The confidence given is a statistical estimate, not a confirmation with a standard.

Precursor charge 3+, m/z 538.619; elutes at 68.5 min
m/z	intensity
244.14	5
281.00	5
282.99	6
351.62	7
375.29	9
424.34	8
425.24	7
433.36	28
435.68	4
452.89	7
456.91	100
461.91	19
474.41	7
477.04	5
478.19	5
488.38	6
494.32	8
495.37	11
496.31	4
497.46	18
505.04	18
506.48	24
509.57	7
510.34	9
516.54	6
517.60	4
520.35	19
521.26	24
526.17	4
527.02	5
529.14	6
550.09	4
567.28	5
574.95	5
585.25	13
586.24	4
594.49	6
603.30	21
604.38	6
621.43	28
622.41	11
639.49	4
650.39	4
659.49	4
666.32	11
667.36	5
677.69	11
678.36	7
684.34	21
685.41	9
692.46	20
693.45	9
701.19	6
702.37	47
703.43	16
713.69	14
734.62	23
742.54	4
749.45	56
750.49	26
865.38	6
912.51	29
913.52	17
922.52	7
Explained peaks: 375.29: y7^2+, 424.34: b8-H2O^2+, 433.36: b8^2+, 456.91: y8^2+, 461.91: b9^2+, 474.41: y4, 497.46: b10^2+ or y9-H2O^2+, 506.48: y9^2+, 585.25: b6-H2O, 586.24: b6-H2O M+1, 603.30: b6, 621.43: y5, 622.41: y5 M+1, 684.34: b7-H2O, 685.41: b7-H2O M+1, 692.46: y6, 693.45: y6 M+1, 702.37: b7, 703.43: b7 M+1, 713.69: y13^2+, 734.62: b14^2+, 749.45: y7, 750.49: y7 M+1, 865.38: b8, 912.51: y8, 913.52: y8 M+1, 922.52: b9
First choice: STAETIVYGAFDVIK
Probability correct: 0.99
Elemental formula: C74H116N16O24
Intensity explained: 69%
Cleavages seen: 8 of 14
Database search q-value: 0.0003
Neutral mass: 1612.835 Da
Order not fixed by the main ion series: S1-T2, A3-I6, D12-I14

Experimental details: Experimental condition: run type: fraction series; organism: Methanosaeta and Candidatus Velamenicoccus archaeovorus (enrichment culture); material: cells; medium: methanogenic medium with limonene as carbon source; fraction: gel slice 10. The proteins underwent trypsin digestion. The peptide ions were fragmented by CID; the mass spectrometer was LTQ Orbitrap Velos. MS2 resolution: low (0.5 m/z tolerance).